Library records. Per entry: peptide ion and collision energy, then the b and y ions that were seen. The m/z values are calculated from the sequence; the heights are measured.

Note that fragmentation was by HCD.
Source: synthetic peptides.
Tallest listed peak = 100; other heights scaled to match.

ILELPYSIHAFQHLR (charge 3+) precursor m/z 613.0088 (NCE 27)
175.119 -- 2 = y1
227.175 -- 31 = b2
288.203 -- 1 = y2
356.218 -- 23 = b3
425.262 -- 2 = y3
454.746 -- 3 = y7(2+)
469.302 -- 3 = b4
554.804 -- 5 = y9(2+)
636.336 -- 4 = y10(2+)
684.862 -- 100 = y11(2+)
700.389 -- 5 = y5
741.404 -- 28 = y12(2+)
771.426 -- 7 = y6
805.926 -- 64 = y13(2+)
862.468 -- 22 = y14(2+)
908.485 -- 12 = y7
1021.569 -- 2 = y8
1108.601 -- 3 = y9
1368.717 -- 2 = y11

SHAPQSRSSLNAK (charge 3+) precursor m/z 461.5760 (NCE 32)
147.113 -- 24 = y1
218.150 -- 11 = y2
225.098 -- 100 = b2
296.135 -- 37 = b3
332.193 -- 5 = y3
426.210 -- 2 = b8(2+)
469.726 -- 7 = b9(2+)
495.770 -- 4 = y9(2+)
526.268 -- 6 = b10(2+)
532.309 -- 2 = y5
544.296 -- 82 = y10(2+)
579.815 -- 89 = y11(2+)
583.289 -- 9 = b11(2+)
618.808 -- 3 = b12(2+)
619.341 -- 5 = y6
862.474 -- 3 = y8
990.533 -- 6 = y9
1087.585 -- 2 = y10

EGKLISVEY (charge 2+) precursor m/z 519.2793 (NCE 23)
182.081 -- 100 = y1
311.124 -- 24 = y2
315.166 -- 1 = b3
364.221 -- 1 = b7(2+)
410.192 -- 3 = y3
428.250 -- 3 = b4
428.742 -- 11 = b8(2+)
497.224 -- 12 = y4
541.334 -- 17 = b5
628.366 -- 5 = b6
727.435 -- 22 = b7
856.477 -- 48 = b8

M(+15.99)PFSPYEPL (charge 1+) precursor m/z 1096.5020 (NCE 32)
132.102 -- 17 = y1
229.155 -- 100 = y2
245.095 -- 59 = b2
358.197 -- 10 = y3
392.164 -- 57 = b3
479.196 -- 77 = b4
618.313 -- 67 = y5
705.345 -- 22 = y6
739.312 -- 16 = b6
868.355 -- 38 = b7
949.467 -- 7 = y8

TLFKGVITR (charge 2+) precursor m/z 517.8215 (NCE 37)
175.119 -- 67 = y1
215.139 -- 28 = b2
276.167 -- 15 = y2
337.221 -- 10 = y6(2+)
389.251 -- 7 = y3
410.756 -- 7 = y7(2+)
467.298 -- 60 = y8(2+)
488.319 -- 7 = y4
545.341 -- 100 = y5
646.392 -- 2 = b6
673.436 -- 51 = y6
820.504 -- 59 = y7
933.588 -- 1 = y8

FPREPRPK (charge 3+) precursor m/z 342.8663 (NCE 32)
147.113 -- 5 = y1
244.166 -- 14 = y2
249.163 -- 12 = y4(2+)
391.735 -- 7 = y6(2+)
400.267 -- 7 = y3
401.230 -- 9 = b3
440.262 -- 100 = y7(2+)
497.319 -- 26 = y4
530.272 -- 10 = b4
626.362 -- 5 = y5